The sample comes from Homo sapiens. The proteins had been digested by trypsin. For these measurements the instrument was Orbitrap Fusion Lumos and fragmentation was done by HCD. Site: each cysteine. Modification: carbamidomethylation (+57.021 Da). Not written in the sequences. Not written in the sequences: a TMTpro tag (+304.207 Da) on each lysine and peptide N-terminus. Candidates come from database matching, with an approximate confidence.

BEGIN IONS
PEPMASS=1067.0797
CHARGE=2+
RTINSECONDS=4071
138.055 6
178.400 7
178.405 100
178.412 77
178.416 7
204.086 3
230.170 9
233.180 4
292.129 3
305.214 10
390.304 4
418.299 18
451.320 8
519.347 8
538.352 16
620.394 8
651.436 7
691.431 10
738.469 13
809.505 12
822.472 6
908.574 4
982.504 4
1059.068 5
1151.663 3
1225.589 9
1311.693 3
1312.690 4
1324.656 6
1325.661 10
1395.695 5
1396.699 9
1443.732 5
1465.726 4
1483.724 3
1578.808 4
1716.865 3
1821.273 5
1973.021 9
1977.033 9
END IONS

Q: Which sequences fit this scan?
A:
- LTTAMCNEVASLSK (confidence 0.99)

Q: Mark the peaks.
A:
305.214  tag ion
390.304  a1
418.299  b1
451.320  y1
519.347  b2
538.352  y2
620.394  b3
651.436  y3
691.431  b4
738.469  y4
809.505  y5
822.472  b5
908.574  y6
982.504  b6
1151.663  y8
1225.589  b8
1311.693  y9
1312.690  y9 M+1
1324.656  b9
1325.661  b9 M+1
1395.695  b10